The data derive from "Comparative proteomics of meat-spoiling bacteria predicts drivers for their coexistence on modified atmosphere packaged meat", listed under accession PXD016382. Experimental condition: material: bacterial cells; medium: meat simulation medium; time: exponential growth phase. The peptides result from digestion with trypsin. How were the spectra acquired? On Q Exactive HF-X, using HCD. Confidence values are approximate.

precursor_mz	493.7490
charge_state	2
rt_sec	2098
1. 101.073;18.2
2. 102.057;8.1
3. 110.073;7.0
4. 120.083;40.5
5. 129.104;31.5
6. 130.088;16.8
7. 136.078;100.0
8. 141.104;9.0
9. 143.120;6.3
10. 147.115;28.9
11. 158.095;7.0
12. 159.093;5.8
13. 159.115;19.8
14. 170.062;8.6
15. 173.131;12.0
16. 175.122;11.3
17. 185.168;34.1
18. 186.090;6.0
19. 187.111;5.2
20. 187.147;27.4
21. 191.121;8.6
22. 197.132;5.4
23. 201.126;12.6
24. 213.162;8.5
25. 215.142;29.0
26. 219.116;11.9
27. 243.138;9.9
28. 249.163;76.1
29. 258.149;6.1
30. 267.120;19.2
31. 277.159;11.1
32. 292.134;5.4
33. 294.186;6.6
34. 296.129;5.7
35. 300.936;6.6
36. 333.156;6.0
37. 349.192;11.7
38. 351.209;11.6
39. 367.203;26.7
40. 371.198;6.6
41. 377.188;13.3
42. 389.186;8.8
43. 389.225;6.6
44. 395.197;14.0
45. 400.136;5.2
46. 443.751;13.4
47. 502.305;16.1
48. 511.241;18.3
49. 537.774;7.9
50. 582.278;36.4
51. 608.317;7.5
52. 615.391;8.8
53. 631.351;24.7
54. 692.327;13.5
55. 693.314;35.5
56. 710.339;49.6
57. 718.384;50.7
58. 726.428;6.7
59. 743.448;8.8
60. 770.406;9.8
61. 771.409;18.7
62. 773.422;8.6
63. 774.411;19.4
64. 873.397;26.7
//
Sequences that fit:
#1 LYQAC[Carbamidomethyl]GFK (confident, 99%)
Elemental formula: C45H67N11O12S
Mass error: +14.5 ppm
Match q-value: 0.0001
Precursor neutral mass: 985.483 Da
Residues whose order the peaks leave open: L1-Y2
Annotation: {"immonium Q": 101.073, "immonium F": 120.083, "y1-H2O": 129.104, "y1-NH3": 130.088, "immonium Y": 136.078, "y1": 147.115, "a2": 249.163, "b2": 277.159, "int. YQ": 292.134, "y2": 294.186, "y3": 351.209, "y4": 511.241, "y5": 582.278, "b6": 693.314, "y6": 710.339}